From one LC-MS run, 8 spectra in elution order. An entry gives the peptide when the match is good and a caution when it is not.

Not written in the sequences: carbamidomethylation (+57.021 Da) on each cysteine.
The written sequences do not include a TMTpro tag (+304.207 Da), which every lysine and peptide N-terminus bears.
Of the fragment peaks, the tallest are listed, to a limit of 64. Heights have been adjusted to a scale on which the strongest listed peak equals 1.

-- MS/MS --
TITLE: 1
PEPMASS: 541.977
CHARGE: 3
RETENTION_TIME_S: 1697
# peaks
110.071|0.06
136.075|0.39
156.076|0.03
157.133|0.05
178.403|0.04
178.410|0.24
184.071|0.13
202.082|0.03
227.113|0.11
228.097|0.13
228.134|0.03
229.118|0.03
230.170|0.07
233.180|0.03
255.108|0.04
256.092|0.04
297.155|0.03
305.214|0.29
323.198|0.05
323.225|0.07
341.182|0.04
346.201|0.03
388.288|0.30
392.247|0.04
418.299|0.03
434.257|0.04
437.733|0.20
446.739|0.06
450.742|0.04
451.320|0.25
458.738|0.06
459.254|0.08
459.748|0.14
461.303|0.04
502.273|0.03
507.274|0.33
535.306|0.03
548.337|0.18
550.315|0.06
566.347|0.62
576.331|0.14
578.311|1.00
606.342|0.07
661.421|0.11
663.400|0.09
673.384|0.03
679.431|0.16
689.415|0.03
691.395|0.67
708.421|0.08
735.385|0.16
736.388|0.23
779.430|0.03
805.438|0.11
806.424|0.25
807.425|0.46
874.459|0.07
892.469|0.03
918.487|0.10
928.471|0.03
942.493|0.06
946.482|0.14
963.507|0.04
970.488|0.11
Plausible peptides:
#1 SDALNSAID[Dehydrated]K | 40%
#2 SDALNS[Dehydrated]AIDK | 35%
#3 anything else | 25%
Positional isomers that this scan does not fully resolve.
Annotation (top candidate): 305.214 is intact tag; 392.247 is b1; 451.320 is y1; 507.274 is b2; 548.337 is y2; 550.315 is a3; 578.311 is b3; 661.421 is y3; 663.400 is a4; 673.384 is b4-H2O; 691.395 is b4; 805.438 is b5; 874.459 is b6-H2O; 892.469 is b6; 946.482 is b7-NH3; 963.507 is b7

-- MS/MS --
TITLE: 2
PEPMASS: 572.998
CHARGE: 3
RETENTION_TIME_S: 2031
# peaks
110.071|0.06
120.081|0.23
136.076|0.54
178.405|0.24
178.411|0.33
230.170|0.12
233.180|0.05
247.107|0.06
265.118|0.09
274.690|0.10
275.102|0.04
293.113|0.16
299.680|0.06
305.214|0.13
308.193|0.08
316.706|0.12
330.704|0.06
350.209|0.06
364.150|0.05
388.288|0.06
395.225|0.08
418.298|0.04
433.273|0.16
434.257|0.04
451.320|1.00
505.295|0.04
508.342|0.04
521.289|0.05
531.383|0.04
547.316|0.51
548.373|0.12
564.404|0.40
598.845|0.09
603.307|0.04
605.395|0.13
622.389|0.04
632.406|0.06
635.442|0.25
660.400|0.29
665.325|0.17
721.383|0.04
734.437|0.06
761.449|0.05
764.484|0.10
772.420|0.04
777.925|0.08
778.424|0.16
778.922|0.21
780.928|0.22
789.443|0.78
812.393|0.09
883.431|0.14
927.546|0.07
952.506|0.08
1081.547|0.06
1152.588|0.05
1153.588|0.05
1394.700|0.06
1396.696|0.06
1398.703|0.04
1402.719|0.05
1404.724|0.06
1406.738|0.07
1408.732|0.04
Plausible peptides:
#1 QNIEYEALK selected as M+1 | 99%
Matched intensity: 56%
Protein: Intraflagellar transport protein 74 homolog (IFT74, Q96LB3)
Annotation: 136.076 is imm Y; 265.118 is internal EY-CO; 275.102 is internal EY-H2O; 293.113 is internal EY; 305.214 is intact tag; 364.150 is internal YEA; 433.273 is b1; 451.320 is y1; 547.316 is b2; 564.404 is y2; 632.406 is a3; 635.442 is y3; 660.400 is b3; 761.449 is a4; 764.484 is y4; 772.420 is b4-NH3; 789.443 is b4; 927.546 is y5; 952.506 is b5; 1081.547 is b6; 1152.588 is b7; 1153.588 is b7 13C

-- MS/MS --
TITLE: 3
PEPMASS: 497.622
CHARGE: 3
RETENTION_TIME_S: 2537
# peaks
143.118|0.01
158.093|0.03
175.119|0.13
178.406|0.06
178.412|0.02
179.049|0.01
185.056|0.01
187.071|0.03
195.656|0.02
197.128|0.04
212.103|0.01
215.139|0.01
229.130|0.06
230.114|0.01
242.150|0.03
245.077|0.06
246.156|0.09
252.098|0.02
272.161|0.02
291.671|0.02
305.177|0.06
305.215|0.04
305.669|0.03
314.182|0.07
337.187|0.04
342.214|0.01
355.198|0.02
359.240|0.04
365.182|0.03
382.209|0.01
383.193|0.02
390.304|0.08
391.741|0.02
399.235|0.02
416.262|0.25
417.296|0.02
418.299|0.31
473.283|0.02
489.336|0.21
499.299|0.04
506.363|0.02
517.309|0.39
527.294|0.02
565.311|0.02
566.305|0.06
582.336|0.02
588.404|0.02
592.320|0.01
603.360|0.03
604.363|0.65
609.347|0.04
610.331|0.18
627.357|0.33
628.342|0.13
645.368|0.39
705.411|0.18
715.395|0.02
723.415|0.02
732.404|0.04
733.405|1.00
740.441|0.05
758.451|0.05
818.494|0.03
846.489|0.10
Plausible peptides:
#1 IADEIQTGLAR | 99%
Matched intensity: 83%
Protein: Ornithine aminotransferase, mitochondrial (OAT, P04181)
Annotation: 158.093 is y1-NH3; 175.119 is y1; 187.071 is internal AD; 212.103 is internal QT-H2O; 229.130 is y2-NH3; 230.114 is internal QT; 242.150 is internal IQ; 245.077 is internal DE; 246.156 is y2; 272.161 is internal TGL; 305.215 is intact tag; 314.182 is y6-H2O(2+); 342.214 is y3-NH3; 359.240 is y3; 390.304 is a1; 399.235 is y4-NH3; 416.262 is y4; 418.299 is b1; 489.336 is b2; 499.299 is y5-H2O; 517.309 is y5; 604.363 is b3; 627.357 is y6-H2O; 628.342 is y6-NH3; 645.368 is y6; 705.411 is a4; 715.395 is b4-H2O; 733.405 is b4; 740.441 is y7-H2O; 758.451 is y7; 818.494 is a5; 846.489 is b5

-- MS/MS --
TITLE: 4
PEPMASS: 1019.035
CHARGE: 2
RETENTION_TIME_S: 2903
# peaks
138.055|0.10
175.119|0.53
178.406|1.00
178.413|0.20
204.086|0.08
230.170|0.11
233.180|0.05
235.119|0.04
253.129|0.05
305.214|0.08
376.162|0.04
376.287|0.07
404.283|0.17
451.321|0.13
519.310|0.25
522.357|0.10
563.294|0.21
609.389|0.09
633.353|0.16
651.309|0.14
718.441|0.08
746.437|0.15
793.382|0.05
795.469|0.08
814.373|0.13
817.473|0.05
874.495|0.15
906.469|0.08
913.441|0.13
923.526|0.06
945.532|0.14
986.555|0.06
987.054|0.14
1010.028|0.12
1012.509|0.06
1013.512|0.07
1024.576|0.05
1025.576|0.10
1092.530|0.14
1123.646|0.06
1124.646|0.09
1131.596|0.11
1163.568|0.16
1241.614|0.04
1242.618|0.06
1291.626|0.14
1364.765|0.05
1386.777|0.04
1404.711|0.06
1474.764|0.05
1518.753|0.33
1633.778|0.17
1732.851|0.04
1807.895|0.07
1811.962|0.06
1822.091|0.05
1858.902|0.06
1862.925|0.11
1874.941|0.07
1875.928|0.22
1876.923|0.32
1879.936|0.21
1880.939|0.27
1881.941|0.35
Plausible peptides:
#1 VDNIQAGELTEGIW[Dioxidation]R | 90%
Matched intensity: 40%
Protein: FACT complex subunit SSRP1 (SSRP1, Q08945)
Annotation: 175.119 is y1; 305.214 is intact tag; 376.162 is y2-NH3; 376.287 is a1; 404.283 is b1; 519.310 is b2; 563.294 is y4; 633.353 is b3; 718.441 is a4; 746.437 is b4; 793.382 is y6; 874.495 is b5; 906.469 is y7; 945.532 is b6; 1010.028 is precursor-H2O(2+); 1092.530 is y9; 1131.596 is b8; 1163.568 is y10; 1291.626 is y11; 1404.711 is y12; 1474.764 is b11; 1518.753 is y13; 1633.778 is y14

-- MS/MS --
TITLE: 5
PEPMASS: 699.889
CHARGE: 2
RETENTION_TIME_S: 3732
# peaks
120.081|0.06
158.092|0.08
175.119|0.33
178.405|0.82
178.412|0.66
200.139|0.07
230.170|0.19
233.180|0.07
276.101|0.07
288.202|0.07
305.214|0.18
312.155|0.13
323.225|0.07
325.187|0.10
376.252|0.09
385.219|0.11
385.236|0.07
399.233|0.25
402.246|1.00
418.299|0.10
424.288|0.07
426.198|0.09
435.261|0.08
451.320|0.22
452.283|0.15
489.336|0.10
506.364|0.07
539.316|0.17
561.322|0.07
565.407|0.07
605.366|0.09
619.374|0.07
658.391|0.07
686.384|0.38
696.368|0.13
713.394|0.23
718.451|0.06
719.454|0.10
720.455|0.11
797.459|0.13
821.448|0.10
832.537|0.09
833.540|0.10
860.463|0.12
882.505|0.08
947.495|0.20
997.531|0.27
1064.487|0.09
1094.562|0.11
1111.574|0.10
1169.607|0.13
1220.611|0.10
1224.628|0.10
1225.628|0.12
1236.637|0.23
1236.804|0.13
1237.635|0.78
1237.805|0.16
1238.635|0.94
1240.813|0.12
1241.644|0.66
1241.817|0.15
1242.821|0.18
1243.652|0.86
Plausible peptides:
#1 FSFPVDNLR | 99%
Matched intensity: 31%
Protein: Phosphoribosyl pyrophosphate synthase-associated protein 1 (PRPSAP1, Q14558)
Annotation: 120.081 is imm F; 158.092 is y1-NH3; 175.119 is y1; 288.202 is y2; 305.214 is intact tag; 312.155 is internal PVD; 385.219 is y3-NH3; 402.246 is y3; 424.288 is a1; 426.198 is internal PVDN; 452.283 is b1; 539.316 is b2; 658.391 is a3; 686.384 is b3; 696.368 is y6-NH3; 713.394 is y6; 860.463 is y7; 882.505 is b5; 947.495 is y8; 997.531 is b6; 1111.574 is b7

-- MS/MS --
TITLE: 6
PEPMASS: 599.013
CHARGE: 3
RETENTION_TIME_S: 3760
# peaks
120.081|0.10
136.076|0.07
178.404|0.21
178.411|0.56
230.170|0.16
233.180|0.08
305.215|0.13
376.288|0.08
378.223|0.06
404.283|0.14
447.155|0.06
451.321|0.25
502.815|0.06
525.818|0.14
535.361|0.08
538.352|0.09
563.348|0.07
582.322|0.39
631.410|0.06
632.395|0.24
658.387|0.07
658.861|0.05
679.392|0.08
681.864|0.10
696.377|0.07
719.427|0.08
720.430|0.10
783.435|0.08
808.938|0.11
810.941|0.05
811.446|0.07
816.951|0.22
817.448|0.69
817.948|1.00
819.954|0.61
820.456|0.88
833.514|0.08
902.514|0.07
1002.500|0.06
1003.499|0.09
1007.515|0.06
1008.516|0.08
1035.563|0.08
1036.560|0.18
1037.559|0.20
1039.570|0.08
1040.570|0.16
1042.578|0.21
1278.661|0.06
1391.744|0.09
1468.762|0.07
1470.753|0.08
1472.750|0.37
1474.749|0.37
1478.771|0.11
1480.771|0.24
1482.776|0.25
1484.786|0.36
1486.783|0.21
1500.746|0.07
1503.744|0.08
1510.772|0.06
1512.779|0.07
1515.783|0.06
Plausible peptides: not identified

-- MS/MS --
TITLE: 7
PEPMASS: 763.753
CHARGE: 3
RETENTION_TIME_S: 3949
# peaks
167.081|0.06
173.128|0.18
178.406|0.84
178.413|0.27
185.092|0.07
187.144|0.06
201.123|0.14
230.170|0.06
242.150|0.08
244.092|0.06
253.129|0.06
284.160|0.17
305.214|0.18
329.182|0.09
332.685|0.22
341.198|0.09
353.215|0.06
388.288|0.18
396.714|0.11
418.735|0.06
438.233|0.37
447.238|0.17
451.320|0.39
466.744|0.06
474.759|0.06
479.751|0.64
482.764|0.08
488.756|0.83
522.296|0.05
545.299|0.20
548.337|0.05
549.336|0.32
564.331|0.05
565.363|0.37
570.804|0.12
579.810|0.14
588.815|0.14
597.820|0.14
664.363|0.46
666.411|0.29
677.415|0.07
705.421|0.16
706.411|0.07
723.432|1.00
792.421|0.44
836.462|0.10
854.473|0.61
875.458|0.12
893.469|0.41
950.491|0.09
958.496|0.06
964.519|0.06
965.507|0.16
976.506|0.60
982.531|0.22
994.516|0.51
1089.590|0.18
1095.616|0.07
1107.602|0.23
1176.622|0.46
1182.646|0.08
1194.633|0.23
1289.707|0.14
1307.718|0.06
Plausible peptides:
#1 PFDQTTISLQMGTNK | 99%
Matched intensity: 62%
Protein: Calponin-3 (CNN3, Q15417)
Annotation: 173.128 is internal IS-CO; 201.123 is internal IS; 242.150 is internal LQ; 244.092 is internal DQ; 305.214 is intact tag; 329.182 is internal SLQ; 353.215 is y4-H2O(2+); 418.735 is y5-H2O(2+); 451.320 is y1; 482.764 is y6-H2O(2+); 548.337 is y2-NH3; 549.336 is b2; 565.363 is y2; 664.363 is b3; 666.411 is y3; 705.421 is y4-H2O; 706.411 is y4-NH3; 723.432 is y4; 792.421 is b4; 836.462 is y5-H2O; 854.473 is y5; 875.458 is b5-H2O; 893.469 is b5; 964.519 is y6-H2O; 965.507 is y6-NH3; 976.506 is b6-H2O; 982.531 is y6; 994.516 is b6; 1089.590 is b7-H2O; 1095.616 is y7; 1107.602 is b7; 1176.622 is b8-H2O; 1182.646 is y8; 1194.633 is b8; 1289.707 is b9-H2O; 1307.718 is b9

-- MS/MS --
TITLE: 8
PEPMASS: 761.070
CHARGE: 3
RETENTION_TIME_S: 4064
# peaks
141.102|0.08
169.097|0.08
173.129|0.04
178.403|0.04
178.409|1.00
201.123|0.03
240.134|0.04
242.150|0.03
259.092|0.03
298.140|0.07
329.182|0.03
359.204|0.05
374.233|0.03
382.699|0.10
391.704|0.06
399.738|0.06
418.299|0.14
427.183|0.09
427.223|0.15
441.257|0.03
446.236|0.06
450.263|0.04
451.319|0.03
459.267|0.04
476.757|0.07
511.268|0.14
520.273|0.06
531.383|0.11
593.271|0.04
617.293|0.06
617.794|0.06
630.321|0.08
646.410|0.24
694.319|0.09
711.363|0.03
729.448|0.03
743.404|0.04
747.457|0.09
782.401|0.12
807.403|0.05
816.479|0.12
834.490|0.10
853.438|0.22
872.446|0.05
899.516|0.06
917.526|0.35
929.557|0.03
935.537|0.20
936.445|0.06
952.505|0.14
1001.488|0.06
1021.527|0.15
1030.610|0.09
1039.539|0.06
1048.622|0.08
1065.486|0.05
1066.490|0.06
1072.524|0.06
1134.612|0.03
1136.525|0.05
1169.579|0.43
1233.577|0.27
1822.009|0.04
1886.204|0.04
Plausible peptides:
#1 LLDTSTIPAEELTM[Oxidation]SPSR | 99%
Matched intensity: 52%
Protein: STE20-related kinase adapter protein alpha (STRADA, Q7RTN6)
Annotation: 298.140 is internal PAE; 359.204 is y3; 418.299 is b1; 427.183 is internal PAEE; 446.236 is y4; 531.383 is b2; 593.271 is y5; 617.293 is y11(2+); 617.794 is y11(2+) 13C; 630.321 is y6-CH4SO; 646.410 is b3; 694.319 is y6; 729.448 is b4-H2O; 743.404 is y7-CH4SO; 747.457 is b4; 807.403 is y7; 816.479 is b5-H2O; 834.490 is b5; 872.446 is y8-CH4SO; 917.526 is b6-H2O; 935.537 is b6; 936.445 is y8; 1001.488 is y9-CH4SO; 1030.610 is b7-H2O; 1048.622 is b7; 1065.486 is y9; 1066.490 is y9 13C; 1072.524 is y10-CH4SO; 1136.525 is y10; 1169.579 is y11-CH4SO; 1233.577 is y11

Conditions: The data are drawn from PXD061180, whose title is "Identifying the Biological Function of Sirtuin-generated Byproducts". This one is from Homo sapiens. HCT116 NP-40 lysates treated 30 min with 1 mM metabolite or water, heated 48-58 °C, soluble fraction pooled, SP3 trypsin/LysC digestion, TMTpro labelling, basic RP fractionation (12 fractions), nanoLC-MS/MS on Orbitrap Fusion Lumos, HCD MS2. Experimental condition: strain: HCT116; material: cell lysate; extract: soluble fraction after 48-58 °C heat gradient; multiplexed treatments: water control, O-acetyl-ADP-ribose, ADP-ribose, nicotinamide, NAD, AMP (1 mM each). Cleaved with trypsin. These are HCD spectra acquired on Orbitrap Fusion Lumos.